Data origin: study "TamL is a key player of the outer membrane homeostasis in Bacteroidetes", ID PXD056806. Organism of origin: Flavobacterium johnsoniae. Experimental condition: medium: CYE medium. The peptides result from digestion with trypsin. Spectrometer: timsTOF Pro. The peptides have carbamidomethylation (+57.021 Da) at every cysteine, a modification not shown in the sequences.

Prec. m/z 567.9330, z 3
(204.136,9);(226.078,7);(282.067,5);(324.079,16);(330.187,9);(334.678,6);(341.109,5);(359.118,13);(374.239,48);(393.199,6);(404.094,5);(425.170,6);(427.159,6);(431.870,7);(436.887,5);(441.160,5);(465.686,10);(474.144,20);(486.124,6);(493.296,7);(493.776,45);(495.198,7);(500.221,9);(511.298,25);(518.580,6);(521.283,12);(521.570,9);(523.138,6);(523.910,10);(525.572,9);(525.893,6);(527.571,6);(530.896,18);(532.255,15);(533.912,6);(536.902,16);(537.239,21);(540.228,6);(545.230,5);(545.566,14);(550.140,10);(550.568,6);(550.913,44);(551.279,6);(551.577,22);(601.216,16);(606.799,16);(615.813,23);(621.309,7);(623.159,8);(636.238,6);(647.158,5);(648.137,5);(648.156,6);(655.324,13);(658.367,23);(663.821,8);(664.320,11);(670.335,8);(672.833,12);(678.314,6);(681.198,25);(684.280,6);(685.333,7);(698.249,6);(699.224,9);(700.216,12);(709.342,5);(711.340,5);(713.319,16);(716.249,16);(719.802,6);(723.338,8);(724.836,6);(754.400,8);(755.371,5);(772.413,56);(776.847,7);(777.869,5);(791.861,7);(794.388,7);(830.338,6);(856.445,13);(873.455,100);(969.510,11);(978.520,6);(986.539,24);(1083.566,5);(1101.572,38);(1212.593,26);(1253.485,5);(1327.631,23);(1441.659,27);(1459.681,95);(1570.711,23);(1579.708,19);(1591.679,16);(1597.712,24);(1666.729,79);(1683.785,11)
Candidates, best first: {"NQDNEDITNFHGLGK": "99%"}
Error: +1.0 ppm
Intensity explained: 53%
Bond coverage: 12 of 14
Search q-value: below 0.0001
Source protein: NADH-quinone oxidoreductase subunit N (nuoN, A5FKK7)
Protein positions: 342-356
Taxon: Flavobacterium johnsoniae
Fragment annotation:
ion	m/z
y8	873.455
y13	1459.681
y7	772.413
y4	374.239
y9++	493.776
y10	1101.572
y13-H2O	1441.659
y11-H2O	1212.593
y5	511.298
y9	986.539
y6	658.367
y11++	615.813
y12-NH3	1327.631
y14-NH3	1570.711
internal DNED	474.144
b5	601.216
b6	716.249
y11-H2O++	606.799
internal DNE	359.118
y8-NH3	856.445
y12++	672.833
y9-NH3	969.510
y12-NH3++	664.320
internal TNFH	500.221
y2	204.136
b6-NH3	699.224
y12-H2O++	663.821
b2-NH3	226.078
y14++	794.388
y10++	551.279
b12-H2O++	684.280
b6-H2O	698.249
y10-H2O	1083.566
y7-NH3	755.371
b3-NH3	341.109